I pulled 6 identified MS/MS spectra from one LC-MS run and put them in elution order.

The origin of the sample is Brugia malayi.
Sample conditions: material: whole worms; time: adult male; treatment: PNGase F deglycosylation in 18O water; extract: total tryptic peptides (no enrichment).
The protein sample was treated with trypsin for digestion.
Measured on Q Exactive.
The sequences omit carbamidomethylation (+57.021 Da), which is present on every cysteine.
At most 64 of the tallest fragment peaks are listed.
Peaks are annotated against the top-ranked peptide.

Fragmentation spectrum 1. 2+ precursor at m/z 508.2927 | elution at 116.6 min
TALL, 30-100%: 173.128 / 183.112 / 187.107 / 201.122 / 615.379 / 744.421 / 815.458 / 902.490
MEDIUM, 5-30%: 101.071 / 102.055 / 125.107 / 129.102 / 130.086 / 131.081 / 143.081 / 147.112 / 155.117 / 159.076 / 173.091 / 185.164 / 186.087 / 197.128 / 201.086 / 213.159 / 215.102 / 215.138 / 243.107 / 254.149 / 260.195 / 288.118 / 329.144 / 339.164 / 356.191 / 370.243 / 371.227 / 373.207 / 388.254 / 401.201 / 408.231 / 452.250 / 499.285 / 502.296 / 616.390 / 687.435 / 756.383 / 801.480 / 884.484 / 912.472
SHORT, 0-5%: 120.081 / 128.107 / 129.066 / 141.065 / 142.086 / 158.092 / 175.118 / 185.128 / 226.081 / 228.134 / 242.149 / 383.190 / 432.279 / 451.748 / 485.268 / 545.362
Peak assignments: 147.112 [y(1)]; 260.195 [y(2)]; 388.254 [y(3)]; 502.296 [y(4)]; 615.379 [y(5)]; 744.421 [y(6)]; 815.458 [y(7)]; 408.231 [y(7) 2+]; 902.490 [y(8)]; 451.748 [y(8) 2+]; 201.122 [b(2)]; 401.201 [b(4)]; 756.383 [b(7)]; 129.102 [y(1)-H2O]; 130.086 [y(1)-NH3]; 370.243 [y(3)-H2O]; 371.227 [y(3)-NH3]; 485.268 [y(4)-NH3]; 884.484 [y(8)-H2O]; 183.112 [b(2)-H2O]; 254.149 [b(3)-H2O]; 383.190 [b(4)-H2O]; 173.128 [a(2)]; 373.207 [a(4)]; 499.285 [precursor-H2O 2+]; 131.081 [internal SA-CO]; 141.065 [internal SA-H2O]; 159.076 [internal SA]; 173.091 [internal AE-CO]; 201.086 [internal AE]; 228.134 [internal IN]; 242.149 [internal QL]; 243.107 [internal NQ]; 288.118 [internal SAE]; 356.191 [internal INQ]; 101.071 [Imm-Q]; 102.055 [Imm-E]
Leading candidate: LSAEINQLK, probability 99%
Error: -0.1 ppm
Explained intensity: 77%
Neutral mass: 1014.571 Da

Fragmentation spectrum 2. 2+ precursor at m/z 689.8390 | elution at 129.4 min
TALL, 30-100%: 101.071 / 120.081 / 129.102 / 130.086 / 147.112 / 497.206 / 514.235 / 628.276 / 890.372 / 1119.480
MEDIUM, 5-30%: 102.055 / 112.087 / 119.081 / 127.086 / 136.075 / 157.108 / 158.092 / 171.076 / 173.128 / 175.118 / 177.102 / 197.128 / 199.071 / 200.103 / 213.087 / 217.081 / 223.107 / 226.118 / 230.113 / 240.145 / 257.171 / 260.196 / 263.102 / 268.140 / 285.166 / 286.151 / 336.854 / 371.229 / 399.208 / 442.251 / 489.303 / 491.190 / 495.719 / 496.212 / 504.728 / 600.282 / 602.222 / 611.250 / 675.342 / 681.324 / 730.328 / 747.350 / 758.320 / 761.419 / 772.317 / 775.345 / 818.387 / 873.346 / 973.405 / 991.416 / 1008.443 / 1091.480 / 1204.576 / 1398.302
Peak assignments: 147.112 [y(1)]; 260.196 [y(2)]; 489.303 [y(4)]; 285.166 [b(2)]; 399.208 [b(3)]; 514.235 [b(4)]; 628.276 [b(5)]; 775.345 [b(6)]; 890.372 [b(7)]; 991.416 [b(8)]; 496.212 [b(8) 2+]; 1119.480 [b(9)]; 129.102 [y(1)-H2O]; 130.086 [y(1)-NH3]; 371.229 [y(3)-NH3]; 268.140 [b(2)-NH3]; 497.206 [b(4)-NH3]; 611.250 [b(5)-NH3]; 758.320 [b(6)-NH3]; 873.346 [b(7)-NH3]; 973.405 [b(8)-H2O]; 257.171 [a(2)]; 600.282 [a(5)]; 747.350 [a(6)]; 1091.480 [a(9)]; 681.324 [precursor-NH3 2+]; 199.071 [internal DT-H2O]; 217.081 [internal DT]; 230.113 [internal TQ]; 263.102 [internal FD]; 491.190 [internal NDNF]; 101.071 [Imm-Q]; 112.087 [Imm-R-NH3]; 120.081 [Imm-F]
Leading candidate: RQNDNFDTQLK, probability 99%
Error: -0.2 ppm
Explained intensity: 74%
Neutral mass: 1377.663 Da

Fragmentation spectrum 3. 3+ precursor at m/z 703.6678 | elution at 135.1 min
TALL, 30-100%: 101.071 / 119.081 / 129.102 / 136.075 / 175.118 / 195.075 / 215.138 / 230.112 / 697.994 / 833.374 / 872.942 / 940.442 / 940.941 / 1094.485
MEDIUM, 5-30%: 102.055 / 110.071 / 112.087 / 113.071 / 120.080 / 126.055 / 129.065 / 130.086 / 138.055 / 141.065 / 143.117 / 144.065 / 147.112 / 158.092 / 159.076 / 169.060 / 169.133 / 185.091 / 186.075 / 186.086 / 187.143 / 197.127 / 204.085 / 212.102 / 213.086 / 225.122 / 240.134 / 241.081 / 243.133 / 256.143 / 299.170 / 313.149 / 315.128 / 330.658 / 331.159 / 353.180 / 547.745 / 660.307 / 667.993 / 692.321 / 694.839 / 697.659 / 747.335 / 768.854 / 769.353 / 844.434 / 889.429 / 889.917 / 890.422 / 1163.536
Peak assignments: 175.118 [y(1)]; 660.307 [y(5)]; 330.658 [y(5) 2+]; 747.335 [y(6)]; 1094.485 [y(9)]; 547.745 [y(9) 2+]; 768.854 [y(13) 2+]; 833.374 [y(14) 2+]; 889.917 [y(15) 2+]; 940.442 [y(16) 2+]; 230.112 [b(2)]; 331.159 [b(3)]; 158.092 [y(1)-NH3]; 212.102 [b(2)-H2O]; 213.086 [b(2)-NH3]; 313.149 [b(3)-H2O]; 697.659 [precursor-H2O 3+]; 697.994 [precursor-NH3 3+]; 185.091 [internal PS]; 186.086 [internal GQ]; 187.143 [internal TI-CO]; 197.127 [internal TI-H2O]; 215.138 [internal TI]; 225.122 [internal IE-H2O]; 243.133 [internal IE]; 315.128 [internal EGQ]; 101.071 [Imm-Q]; 102.055 [Imm-E]; 112.087 [Imm-R-NH3]; 136.075 [Imm-Y]; 769.353 [y(13) 2+ 13C]; 890.422 [y(15) 2+ 13C]; 940.941 [y(16) 2+ 13C]
Leading candidate: TQTIEEGQKPSYSPWSDR, probability 90%
Error: +0.2 ppm
Explained intensity: 65%
Neutral mass: 2107.982 Da

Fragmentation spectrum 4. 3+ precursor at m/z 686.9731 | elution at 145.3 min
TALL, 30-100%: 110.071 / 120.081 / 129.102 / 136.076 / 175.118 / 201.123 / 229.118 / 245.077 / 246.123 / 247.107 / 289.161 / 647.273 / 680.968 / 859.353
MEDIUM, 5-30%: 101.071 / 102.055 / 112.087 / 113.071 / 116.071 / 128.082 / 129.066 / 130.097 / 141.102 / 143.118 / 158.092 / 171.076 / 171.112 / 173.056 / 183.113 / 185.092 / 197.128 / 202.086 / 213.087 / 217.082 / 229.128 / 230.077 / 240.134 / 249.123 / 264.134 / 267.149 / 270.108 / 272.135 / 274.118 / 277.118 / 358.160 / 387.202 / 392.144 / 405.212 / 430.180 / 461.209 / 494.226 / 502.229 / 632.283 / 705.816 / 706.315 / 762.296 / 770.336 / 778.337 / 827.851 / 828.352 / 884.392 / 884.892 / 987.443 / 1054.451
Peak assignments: 175.118 [y(1)]; 289.161 [y(2)]; 461.209 [y(4)]; 647.273 [y(6)]; 762.296 [y(7)]; 859.353 [y(8)]; 430.180 [y(8) 2+]; 987.443 [y(9)]; 494.226 [y(9) 2+]; 632.283 [y(11) 2+]; 705.816 [y(12) 2+]; 770.336 [y(13) 2+]; 827.851 [y(14) 2+]; 884.392 [y(15) 2+]; 405.212 [b(3)]; 158.092 [y(1)-NH3]; 272.135 [y(2)-NH3]; 274.118 [b(2)-H2O]; 387.202 [b(3)-H2O]; 502.229 [b(4)-H2O]; 778.337 [b(6)-H2O]; 1054.451 [b(8)-H2O]; 101.071 [a(1)]; 264.134 [a(2)]; 680.968 [precursor-H2O 3+]; 173.056 [internal DG]; 185.092 [internal PD-CO]; 201.123 [internal ID-CO]; 213.087 [internal PD]; 217.082 [internal DE-CO]; 229.118 [internal ID]; 230.077 [internal DN]; 245.077 [internal DE]; 249.123 [internal EF-CO]; 270.108 [internal PDG]; 277.118 [internal EF]; 358.160 [internal IDE]; 392.144 [internal DEF]; 102.055 [Imm-E]; 112.087 [Imm-R-NH3]; 120.081 [Imm-F]; 136.076 [Imm-Y]; 706.315 [y(12) 2+ 13C]; 828.352 [y(14) 2+ 13C]; 884.892 [y(15) 2+ 13C]
Leading candidate: QYIDEFFEKPDGEGDNR, probability 99%
Error: +0.4 ppm
Explained intensity: 74%
Neutral mass: 2057.897 Da

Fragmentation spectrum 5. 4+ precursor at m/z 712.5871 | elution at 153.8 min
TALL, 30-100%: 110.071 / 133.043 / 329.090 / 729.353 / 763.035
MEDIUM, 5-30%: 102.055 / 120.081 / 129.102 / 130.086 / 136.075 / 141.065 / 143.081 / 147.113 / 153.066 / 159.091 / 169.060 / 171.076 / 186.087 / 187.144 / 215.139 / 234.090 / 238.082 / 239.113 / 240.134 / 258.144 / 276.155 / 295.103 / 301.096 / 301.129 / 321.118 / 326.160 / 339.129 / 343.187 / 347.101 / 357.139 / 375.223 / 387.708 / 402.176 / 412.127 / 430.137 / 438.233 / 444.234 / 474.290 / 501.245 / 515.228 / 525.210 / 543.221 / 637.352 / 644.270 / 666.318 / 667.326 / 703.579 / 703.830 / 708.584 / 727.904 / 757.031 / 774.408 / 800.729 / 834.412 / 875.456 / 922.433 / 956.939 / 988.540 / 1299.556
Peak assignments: 147.113 [y(1)]; 276.155 [y(2)]; 375.223 [y(3)]; 474.290 [y(4)]; 637.352 [y(5)]; 774.408 [y(6)]; 387.708 [y(6) 2+]; 875.456 [y(7)]; 438.233 [y(7) 2+]; 988.540 [y(8)]; 922.433 [y(17) 2+]; 667.326 [y(18) 3+]; 729.353 [y(19) 3+]; 763.035 [y(20) 3+]; 800.729 [y(21) 3+]; 834.412 [y(22) 3+]; 347.101 [b(3)]; 129.102 [y(1)-H2O]; 130.086 [y(1)-NH3]; 258.144 [y(2)-H2O]; 169.060 [b(2)-H2O]; 329.090 [b(3)-H2O]; 430.137 [b(4)-H2O]; 543.221 [b(5)-H2O]; 644.270 [b(6)-H2O]; 102.055 [a(1)]; 187.144 [internal TL-CO]; 215.139 [internal TL]; 239.113 [internal TH]; 301.129 [internal HY]; 343.187 [internal WR]; 402.176 [internal THY]; 444.234 [internal TWR]; 501.245 [internal THYV]; 110.071 [Imm-H]; 133.043 [Imm-C(cam)]; 136.075 [Imm-Y]; 159.091 [Imm-W]
Leading candidate: EGCTLTWRPPTDDGGSEITHYVVEK, probability 99%
Error: +0.4 ppm
Explained intensity: 73%
Neutral mass: 2846.319 Da

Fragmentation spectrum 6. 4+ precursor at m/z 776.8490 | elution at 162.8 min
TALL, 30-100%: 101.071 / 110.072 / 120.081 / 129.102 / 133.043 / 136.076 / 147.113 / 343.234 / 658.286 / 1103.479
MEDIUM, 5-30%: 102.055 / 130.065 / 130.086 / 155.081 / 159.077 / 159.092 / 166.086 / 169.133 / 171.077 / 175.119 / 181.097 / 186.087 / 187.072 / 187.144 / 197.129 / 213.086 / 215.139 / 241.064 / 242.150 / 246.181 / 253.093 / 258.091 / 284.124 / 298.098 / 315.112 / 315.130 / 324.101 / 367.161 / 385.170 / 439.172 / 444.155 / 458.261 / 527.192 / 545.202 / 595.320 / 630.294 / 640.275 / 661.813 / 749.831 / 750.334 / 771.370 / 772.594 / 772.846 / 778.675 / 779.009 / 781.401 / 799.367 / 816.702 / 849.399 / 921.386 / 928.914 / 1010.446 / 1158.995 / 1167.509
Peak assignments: 147.113 [y(1)]; 246.181 [y(2)]; 343.234 [y(3)]; 458.261 [y(4)]; 595.320 [y(5)]; 781.401 [y(6)]; 749.831 [y(12) 2+]; 799.367 [y(13) 2+]; 928.914 [y(15) 2+]; 1010.446 [y(16) 2+]; 1103.479 [y(18) 2+]; 1167.509 [y(19) 2+]; 778.675 [y(19) 3+]; 258.091 [b(2)]; 315.112 [b(3)]; 444.155 [b(4)]; 545.202 [b(5)]; 658.286 [b(6)]; 771.370 [b(7)]; 921.386 [b(23) 3+]; 129.102 [y(1)-H2O]; 130.086 [y(1)-NH3]; 1158.995 [y(19)-NH3 2+]; 527.192 [b(5)-H2O]; 640.275 [b(6)-H2O]; 133.043 [a(1)]; 630.294 [a(6)]; 772.594 [precursor-NH3 4+]; 155.081 [internal PG]; 159.077 [internal GE-CO]; 169.133 [internal PV-CO]; 186.087 [internal QG]; 187.072 [internal GE]; 187.144 [internal TL-CO]; 197.129 [internal PV]; 213.086 [internal DP]; 215.139 [internal TL]; 242.150 [internal IQ]; 253.093 [internal HD]; 284.124 [internal PGE]; 298.098 [internal HC]; 315.130 [internal QGE]; 324.101 [internal YC]; 385.170 [internal PGET]; 439.172 [internal WHD]; 101.071 [Imm-Q]; 102.055 [Imm-E]; 110.072 [Imm-H]; 136.076 [Imm-Y]; 159.092 [Imm-W]; 750.334 [y(12) 2+ 13C]; 772.846 [precursor-NH3 4+ 13C]; 779.009 [y(19) 3+ 13C]
Leading candidate: CPGETLIQGEYCVVHCAEGYWHDPVK, probability 99%
Error: +1.4 ppm
Explained intensity: 85%
Neutral mass: 3103.367 Da